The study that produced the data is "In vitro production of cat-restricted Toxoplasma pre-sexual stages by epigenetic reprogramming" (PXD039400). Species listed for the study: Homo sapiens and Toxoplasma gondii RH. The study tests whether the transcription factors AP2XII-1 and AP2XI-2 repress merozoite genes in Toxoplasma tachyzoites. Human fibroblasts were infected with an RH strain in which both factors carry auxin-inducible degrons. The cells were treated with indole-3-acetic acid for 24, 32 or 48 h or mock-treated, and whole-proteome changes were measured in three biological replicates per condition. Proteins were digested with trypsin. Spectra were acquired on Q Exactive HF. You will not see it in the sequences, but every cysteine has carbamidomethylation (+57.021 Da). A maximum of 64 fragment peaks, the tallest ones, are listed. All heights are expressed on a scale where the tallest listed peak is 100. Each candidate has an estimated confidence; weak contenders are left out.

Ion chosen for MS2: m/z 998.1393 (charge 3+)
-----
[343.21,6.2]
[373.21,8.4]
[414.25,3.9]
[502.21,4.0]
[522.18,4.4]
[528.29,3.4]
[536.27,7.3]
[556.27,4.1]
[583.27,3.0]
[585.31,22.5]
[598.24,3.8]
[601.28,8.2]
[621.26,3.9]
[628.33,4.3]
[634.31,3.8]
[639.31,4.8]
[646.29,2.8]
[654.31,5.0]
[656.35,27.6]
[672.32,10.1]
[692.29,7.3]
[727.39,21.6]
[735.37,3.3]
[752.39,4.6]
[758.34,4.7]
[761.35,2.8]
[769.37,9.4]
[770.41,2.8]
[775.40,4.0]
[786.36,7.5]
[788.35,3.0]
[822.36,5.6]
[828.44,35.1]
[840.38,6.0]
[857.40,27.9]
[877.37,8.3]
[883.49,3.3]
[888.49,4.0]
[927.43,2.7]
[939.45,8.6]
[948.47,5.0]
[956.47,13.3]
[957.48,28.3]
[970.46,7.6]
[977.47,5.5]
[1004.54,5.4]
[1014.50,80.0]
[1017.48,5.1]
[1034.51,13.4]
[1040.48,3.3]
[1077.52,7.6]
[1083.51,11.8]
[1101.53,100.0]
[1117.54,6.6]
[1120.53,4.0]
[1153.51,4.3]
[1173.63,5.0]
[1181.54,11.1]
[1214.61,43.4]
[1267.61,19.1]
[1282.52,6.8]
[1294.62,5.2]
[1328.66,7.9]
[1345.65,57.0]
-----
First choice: AEVSDVANAVYDGADAVMLSGETAAGNAPAR 0.99
PTMs: none; Chemical formula: C124H198N36O48S; Theoretical neutral mass: 2991.3880 Da; Precursor mass error: +2.7 ppm; Intensity explained: 71%; Bond coverage: 18 of 30; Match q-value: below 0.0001; Observed mass: 2991.396 Da
Peak annotations: 343.21 -> y3, 414.25 -> y4, 528.29 -> y5, 585.31 -> y6, 656.35 -> y7, 727.39 -> y8, 828.44 -> y9, 957.48 -> y10, 1014.50 -> y11, 1101.53 -> y12, 1214.61 -> y13, 1345.65 -> y14, 502.21 -> b5, 601.28 -> b6, 672.32 -> b7, 786.36 -> b8, 857.40 -> b9, 956.47 -> b10, 639.31 -> y7-NH3, 1083.51 -> y12-H2O, 1294.62 -> y27-H2O++, 583.27 -> b6-H2O, 654.31 -> b7-H2O, 840.38 -> b9-NH3, 939.45 -> b10-NH3